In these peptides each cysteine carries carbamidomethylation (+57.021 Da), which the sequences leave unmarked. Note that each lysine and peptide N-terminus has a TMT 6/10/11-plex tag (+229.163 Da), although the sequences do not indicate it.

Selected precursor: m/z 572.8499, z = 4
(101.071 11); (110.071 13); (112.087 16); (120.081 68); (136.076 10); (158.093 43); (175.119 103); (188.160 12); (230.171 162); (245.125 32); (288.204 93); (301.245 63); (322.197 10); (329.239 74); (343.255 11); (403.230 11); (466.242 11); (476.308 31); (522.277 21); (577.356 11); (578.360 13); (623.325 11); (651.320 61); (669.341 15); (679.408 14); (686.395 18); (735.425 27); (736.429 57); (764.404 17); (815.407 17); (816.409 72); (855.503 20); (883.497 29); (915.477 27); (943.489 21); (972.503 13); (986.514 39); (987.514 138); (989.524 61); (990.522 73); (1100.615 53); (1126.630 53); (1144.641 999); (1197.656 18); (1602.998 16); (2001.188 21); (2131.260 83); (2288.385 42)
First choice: LVEDQEKLKTELR
Conf.: 90%
Also possible: none
Mods: only the fixed ones
Monoisotopic mass: 2287.3720 Da
Error: -0.6 ppm
Intensity explained: 20%
Bond coverage: 5 of 12
Source protein: B-cell receptor-associated protein 29 (BCAP29, Q9UHQ4)
Taxon: Homo sapiens
Neutral mass: 2287.370 Da
Interpreted peaks:
y1 +R	175.119
y2 +L	288.204
y9	1602.998
b1 +L	343.255
b4 +VED	686.395
b6 +QE	943.489
b11	2001.188
y1-NH3	158.093
precursor	2288.385
imm Q	101.071
imm R-NH3	112.087
tag ion	230.171

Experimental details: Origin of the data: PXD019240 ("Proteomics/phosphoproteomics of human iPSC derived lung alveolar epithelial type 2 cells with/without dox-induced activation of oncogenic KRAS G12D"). The specimen is from Homo sapiens. The sample: strain: iPSC line with NKX2-1 GFP and SFTPC tdTomato reporters; material: iPSC-derived alveolar epithelial type 2 cells; genotype: doxycycline-inducible KRAS G12D in AAVS1; extract: whole proteome; tmt mix: doxycycline vs vehicle. Digestion of the proteins employed trypsin. The spectra were recorded on Q Exactive HF-X. Fragment peaks have been charge-reduced to 1+ wherever their charge could be determined.